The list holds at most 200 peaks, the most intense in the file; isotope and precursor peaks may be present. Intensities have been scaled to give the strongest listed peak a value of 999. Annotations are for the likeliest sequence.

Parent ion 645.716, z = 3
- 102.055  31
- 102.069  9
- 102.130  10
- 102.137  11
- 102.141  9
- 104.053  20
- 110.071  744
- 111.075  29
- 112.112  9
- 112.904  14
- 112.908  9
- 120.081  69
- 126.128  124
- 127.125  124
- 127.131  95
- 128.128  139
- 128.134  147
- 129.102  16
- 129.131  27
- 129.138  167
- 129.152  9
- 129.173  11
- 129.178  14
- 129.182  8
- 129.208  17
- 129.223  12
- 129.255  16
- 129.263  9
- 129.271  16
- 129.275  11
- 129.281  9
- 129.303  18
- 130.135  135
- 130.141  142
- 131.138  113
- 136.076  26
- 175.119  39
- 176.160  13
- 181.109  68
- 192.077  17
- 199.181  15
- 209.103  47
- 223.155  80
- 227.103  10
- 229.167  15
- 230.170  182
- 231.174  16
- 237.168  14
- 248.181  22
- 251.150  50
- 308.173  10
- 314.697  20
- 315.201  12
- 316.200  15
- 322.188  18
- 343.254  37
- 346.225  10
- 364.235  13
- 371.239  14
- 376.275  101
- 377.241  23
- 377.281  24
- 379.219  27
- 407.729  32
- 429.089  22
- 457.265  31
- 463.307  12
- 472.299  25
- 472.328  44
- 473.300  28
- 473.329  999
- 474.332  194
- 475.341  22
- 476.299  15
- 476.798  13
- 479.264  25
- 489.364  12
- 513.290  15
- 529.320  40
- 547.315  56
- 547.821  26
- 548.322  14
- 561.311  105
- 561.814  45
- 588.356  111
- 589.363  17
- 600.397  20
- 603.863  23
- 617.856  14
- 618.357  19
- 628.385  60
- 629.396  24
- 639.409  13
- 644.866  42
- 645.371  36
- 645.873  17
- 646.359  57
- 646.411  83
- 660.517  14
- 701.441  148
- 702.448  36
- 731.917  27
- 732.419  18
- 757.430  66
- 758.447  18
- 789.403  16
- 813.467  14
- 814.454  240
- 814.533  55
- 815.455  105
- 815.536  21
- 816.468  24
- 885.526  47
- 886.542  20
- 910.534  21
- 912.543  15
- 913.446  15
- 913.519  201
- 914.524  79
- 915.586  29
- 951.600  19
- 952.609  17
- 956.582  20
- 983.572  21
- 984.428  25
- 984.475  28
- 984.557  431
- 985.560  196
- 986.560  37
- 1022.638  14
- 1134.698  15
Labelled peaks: imm(E) 102.055; imm(H) 110.071; imm(H) isotope 111.075; tag reporter 126.128; tag reporter 127.125; tag reporter 127.131; tag reporter 128.128; tag reporter 128.134; tag reporter 129.131; tag reporter 129.138; tag reporter 130.135; tag reporter 130.141; tag reporter 131.138; int. AH-CO 181.109; int. AH 209.103; int. HI-CO 223.155; cleaved tag 230.170; cleaved tag isotope 231.174; y2++ 237.168; int. HI 251.150; int. VAH 308.173; int. AHI 322.188; b1 343.254; int. HII 364.235; y1 376.275; y1 isotope 377.281; b2 472.299; y2 473.329; y2 isotope 474.332; y6++ 476.299; y6++ isotope 476.798; int. HIID 479.264; b3 529.320; b9++ 561.311; b9++ isotope 561.814; y3 588.356; y3 isotope 589.363; a4 600.397; b10++ 617.856; b10++ isotope 618.357; b4 628.385; y4 701.441; y4 isotope 702.448; b12++ 731.917; b12++ isotope 732.419; b5 757.430; b6 814.454; y5 814.533; b6 isotope 815.455; y5 isotope 815.536; a7 885.526; b7 913.519; b7 isotope 914.524; b8 984.557; b8 isotope 985.560; b8 2nd isotope 986.560
Sequence: (tmt)-LEGVEGVAHIIDPK(tmt) (very strong, 99%)
Mods: a TMT 6/10/11-plex tag on the N-terminus and a TMT 6/10/11-plex tag on K14; Monoisotopic mass: 1934.1243 Da; Cleavages seen: 13 of 13; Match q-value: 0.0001; Observed mass: 1934.126 Da; Order taken from the database: none

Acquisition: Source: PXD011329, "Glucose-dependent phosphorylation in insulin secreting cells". The sample analysed here came from Rattus norvegicus. Experimental condition: strain: INS-1E; material: cell lysate; medium: Krebs-Ringer bicarbonate HEPES buffer; multiplexed conditions: high glucose 16.7 mM and low glucose 2.5 mM at 5, 30 and 60 min. For digestion, trypsin was used. The spectra were recorded on LTQ Orbitrap Elite.